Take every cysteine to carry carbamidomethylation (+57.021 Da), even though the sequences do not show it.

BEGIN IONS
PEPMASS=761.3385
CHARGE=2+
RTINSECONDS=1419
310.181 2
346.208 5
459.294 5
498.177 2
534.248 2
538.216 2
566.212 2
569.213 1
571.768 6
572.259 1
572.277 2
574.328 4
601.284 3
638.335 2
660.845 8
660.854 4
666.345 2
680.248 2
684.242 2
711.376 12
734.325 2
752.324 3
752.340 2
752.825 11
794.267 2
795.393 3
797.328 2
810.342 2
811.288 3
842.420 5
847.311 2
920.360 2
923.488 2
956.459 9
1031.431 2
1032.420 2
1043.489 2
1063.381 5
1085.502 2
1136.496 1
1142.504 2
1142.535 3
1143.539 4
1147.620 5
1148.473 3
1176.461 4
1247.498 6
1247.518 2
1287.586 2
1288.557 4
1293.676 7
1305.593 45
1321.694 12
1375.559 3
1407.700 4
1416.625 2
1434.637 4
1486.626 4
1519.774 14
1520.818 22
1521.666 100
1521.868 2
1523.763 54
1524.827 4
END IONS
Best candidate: SEYGENMHDIAQK (confident)
PTMs: none
Molecular formula: C63H96N18O24S
Theoretical neutral mass: 1520.6566 Da
Error: +3.9 ppm
Share of listed intensity explained: 59%
Bond coverage: 12 of 12
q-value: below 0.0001
Protein match: LysM peptidoglycan-binding domain-containing protein (D1632_07325, A0A3M7LBL0)
Position in protein: 304-316
Protein's organism: Chryseobacterium nematophagum
Precursor neutral mass: 1520.662 Da
Fragment assignments: precursor = 1521.666, y11 = 1305.593, y6 = 711.376, precursor-17^2 = 752.825, y8 = 956.459, y10^2 = 571.768, b11 = 1247.498, y3 = 346.208, y7 = 842.420, b9 = 1063.381, y4 = 459.294, y12 = 1434.637, y11-17 = 1288.557, b10 = 1176.461, y5 = 574.328, y10+i = 1143.539, precursor-18^2 = 752.324, b12 = 1375.559, y10 = 1142.535, a10 = 1148.473, b7 = 811.288, b5 = 566.212, y11-18 = 1287.586, y9 = 1085.502, b6 = 680.248, int(NMHD) = 498.177, y12-18 = 1416.625, y9-18^2 = 534.248, a5 = 538.216, b7-17 = 794.267

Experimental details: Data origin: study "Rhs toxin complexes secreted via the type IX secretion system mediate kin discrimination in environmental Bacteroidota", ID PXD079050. The biological material was derived from Chryseobacterium nematophagum. Sample conditions: material: culture supernatant (secreted proteins); time: overnight culture; extract: TCA precipitation. Enzymatic digestion was performed using trypsin. MS/MS acquired on timsTOF HT.